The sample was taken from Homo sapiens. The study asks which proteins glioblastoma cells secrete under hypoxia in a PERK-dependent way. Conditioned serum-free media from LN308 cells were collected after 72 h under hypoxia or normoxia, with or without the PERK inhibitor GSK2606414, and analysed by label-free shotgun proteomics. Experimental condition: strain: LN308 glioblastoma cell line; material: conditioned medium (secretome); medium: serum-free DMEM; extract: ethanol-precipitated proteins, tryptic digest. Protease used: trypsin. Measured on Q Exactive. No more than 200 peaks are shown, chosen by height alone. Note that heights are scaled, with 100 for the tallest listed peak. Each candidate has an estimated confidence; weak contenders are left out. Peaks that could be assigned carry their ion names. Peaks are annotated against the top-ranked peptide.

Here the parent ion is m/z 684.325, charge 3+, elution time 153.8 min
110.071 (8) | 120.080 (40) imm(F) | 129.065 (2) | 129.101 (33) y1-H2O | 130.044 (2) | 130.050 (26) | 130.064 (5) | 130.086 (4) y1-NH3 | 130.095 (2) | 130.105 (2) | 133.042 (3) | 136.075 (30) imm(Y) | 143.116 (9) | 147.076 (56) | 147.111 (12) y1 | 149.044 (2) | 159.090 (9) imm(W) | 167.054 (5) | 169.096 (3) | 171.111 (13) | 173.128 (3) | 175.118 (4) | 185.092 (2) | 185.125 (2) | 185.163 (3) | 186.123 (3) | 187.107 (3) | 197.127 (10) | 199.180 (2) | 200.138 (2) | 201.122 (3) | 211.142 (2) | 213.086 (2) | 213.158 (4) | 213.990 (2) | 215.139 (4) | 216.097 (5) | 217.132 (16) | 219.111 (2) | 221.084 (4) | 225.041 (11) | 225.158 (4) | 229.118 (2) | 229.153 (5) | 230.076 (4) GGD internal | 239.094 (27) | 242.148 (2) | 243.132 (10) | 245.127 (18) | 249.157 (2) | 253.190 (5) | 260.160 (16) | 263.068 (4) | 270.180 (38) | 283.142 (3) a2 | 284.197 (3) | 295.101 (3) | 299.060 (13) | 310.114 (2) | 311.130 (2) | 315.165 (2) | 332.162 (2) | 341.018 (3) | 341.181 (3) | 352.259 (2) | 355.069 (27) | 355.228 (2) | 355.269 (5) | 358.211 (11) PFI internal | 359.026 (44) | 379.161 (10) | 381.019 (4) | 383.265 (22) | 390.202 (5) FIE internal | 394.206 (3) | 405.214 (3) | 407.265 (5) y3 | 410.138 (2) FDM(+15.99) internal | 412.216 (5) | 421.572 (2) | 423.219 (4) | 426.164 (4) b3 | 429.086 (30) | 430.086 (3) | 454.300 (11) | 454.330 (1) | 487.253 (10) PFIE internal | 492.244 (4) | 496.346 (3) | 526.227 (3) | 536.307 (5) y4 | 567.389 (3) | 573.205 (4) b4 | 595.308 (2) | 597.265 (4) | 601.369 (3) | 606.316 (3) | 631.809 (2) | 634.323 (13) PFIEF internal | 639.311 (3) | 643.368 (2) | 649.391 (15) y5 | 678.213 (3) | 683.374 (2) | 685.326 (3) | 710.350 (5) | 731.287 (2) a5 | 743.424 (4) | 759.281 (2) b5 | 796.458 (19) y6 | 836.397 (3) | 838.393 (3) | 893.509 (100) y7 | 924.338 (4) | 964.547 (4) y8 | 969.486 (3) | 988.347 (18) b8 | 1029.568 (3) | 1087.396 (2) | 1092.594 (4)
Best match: YFDM(+15.99)WGGDVAPFIEFLK (high)
Modifications: oxidation on M4
Calculated mass: 2049.9546 Da
Backbone bonds with an ion: 11 of 16
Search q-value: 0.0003
Protein match: Protein FAM3C (FAM3C, Q92520)
Species: Homo sapiens
Precursor neutral mass: 2049.953 Da
Order taken from the database: Y1-D3, G6-D8, F15-L16